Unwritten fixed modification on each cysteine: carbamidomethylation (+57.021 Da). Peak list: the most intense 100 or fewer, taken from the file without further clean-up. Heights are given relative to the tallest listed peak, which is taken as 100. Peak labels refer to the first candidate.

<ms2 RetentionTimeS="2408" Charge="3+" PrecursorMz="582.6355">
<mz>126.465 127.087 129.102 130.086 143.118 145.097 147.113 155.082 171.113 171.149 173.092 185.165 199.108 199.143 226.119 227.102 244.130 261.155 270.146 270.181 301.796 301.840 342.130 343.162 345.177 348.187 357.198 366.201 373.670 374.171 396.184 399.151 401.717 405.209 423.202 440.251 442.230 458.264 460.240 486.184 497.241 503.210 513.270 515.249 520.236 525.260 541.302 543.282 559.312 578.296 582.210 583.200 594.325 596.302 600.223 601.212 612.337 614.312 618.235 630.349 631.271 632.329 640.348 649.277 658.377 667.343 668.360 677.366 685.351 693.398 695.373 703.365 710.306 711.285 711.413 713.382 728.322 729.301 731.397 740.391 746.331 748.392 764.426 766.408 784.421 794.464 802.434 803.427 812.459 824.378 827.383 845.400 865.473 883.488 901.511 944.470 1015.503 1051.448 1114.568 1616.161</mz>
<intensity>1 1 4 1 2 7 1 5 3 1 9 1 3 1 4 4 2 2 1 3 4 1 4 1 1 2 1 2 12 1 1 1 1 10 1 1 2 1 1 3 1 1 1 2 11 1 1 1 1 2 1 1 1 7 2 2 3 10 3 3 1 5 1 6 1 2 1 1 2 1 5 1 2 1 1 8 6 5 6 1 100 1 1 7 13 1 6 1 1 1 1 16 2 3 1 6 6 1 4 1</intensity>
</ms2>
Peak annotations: y1-H2O = 129.10 | y1-NH3 = 130.09 | int VA-CO = 143.12 | a2 = 145.10 | y1 = 147.11 | b2-H2O = 155.08 | int VA = 171.11 | int VV-CO = 171.15 | b2 = 173.09 | int PE-CO = 199.11 | int VV = 199.14 | b3-H2O = 226.12 | int PE = 227.10 | b3 = 244.13 | y2 = 261.16 | int VVA = 270.18 | int PED = 342.13 | b4 = 345.18 | y3 = 348.19 | y7 2+ = 373.67 | y7 2+ isotope = 374.17 | int PEDG = 399.15 | y4 = 405.21 | y8 2+ = 423.20 | int PEDGS = 486.18 | y5-NH3 = 503.21 | b6-H2O = 515.25 | y5 = 520.24 | int PEDGSN = 600.22 | b7-H2O = 614.31 | y6-H2O = 631.27 | b7 = 632.33 | y6 = 649.28 | b8-H2O = 713.38 | y7-H2O = 728.32 | y7-NH3 = 729.30 | b8 = 731.40 | y7 = 746.33 | b9-H2O = 784.42 | b9 = 802.43 | y8-H2O = 827.38 | y8 = 845.40 | b10-H2O = 883.49 | y9 = 944.47 | y10 = 1015.50 | y11 = 1114.57
Peptide candidates: {"ATATSTVVAVVPEDGSNK": 0.99}
Molecular formula: C73H124N20O29
Monoisotopic mass: 1744.8843 Da
Mass error: +0.2 ppm
Matched intensity: 79%
Bonds covered: 14 of 17
Taxon: Sordaria macrospora
Precursor neutral mass: 1744.885 Da

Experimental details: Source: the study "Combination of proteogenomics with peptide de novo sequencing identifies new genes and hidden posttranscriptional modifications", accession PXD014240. This sample is of Sordaria macrospora origin. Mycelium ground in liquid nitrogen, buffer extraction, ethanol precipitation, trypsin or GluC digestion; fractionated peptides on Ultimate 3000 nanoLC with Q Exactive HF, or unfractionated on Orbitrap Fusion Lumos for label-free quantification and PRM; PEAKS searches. The sample: strain: R19027 (wild type); genotype: wild type; genome: PRJNA391581; material: mycelium; time: 7 days; medium: BMM liquid medium; method: trypsin digestion, pH 8. The enzyme used for digestion was trypsin.